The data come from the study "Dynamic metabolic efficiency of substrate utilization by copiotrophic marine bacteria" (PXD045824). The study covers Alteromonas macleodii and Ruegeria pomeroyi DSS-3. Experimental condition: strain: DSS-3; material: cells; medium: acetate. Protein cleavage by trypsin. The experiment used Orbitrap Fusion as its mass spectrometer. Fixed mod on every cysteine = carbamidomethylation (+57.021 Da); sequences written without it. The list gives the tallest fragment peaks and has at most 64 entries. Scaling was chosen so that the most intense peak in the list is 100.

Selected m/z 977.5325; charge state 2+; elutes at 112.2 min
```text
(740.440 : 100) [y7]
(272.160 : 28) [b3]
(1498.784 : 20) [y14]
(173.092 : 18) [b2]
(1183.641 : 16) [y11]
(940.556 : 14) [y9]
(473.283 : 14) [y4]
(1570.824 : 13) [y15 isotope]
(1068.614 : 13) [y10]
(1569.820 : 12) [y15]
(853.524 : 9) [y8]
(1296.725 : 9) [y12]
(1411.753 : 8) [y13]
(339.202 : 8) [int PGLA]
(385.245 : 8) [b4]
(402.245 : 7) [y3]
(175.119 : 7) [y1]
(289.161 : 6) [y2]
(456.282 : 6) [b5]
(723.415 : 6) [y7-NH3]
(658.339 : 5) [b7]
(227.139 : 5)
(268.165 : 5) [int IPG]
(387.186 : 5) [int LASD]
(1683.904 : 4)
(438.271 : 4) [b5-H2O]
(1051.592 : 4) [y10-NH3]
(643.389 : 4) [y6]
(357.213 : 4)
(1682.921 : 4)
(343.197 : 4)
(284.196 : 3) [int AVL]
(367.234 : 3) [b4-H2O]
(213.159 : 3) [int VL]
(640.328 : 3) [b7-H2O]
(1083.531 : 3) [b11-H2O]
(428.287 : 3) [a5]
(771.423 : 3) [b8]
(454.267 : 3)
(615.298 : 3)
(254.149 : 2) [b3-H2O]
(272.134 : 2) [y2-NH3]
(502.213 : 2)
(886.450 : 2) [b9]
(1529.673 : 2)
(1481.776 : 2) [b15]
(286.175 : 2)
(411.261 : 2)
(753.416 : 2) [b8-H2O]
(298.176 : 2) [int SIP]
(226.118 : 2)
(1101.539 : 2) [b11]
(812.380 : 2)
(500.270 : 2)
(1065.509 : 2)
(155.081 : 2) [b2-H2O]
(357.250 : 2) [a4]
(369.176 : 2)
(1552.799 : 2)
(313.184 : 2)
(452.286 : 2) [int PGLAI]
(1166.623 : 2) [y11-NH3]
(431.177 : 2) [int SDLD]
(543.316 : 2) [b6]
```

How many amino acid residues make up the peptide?
Residues: 19.

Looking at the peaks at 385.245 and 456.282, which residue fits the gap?
Observed 71.037, residue mass 71.037, matched to alanine (A).

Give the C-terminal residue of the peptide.
R, arginine.

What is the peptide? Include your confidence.
1. TAVLASDLDQSIPGLAINR, 0.99

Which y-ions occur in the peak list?
y1, y2, y3, y4, y6, y7, y8, y9, y10, y11, y12, y13, y14 and y15.

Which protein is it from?
Acetyl-CoA acyltransferase/thiolase (SPO2918, Q5LPD0, Ruegeria pomeroyi), residues 71 to 89.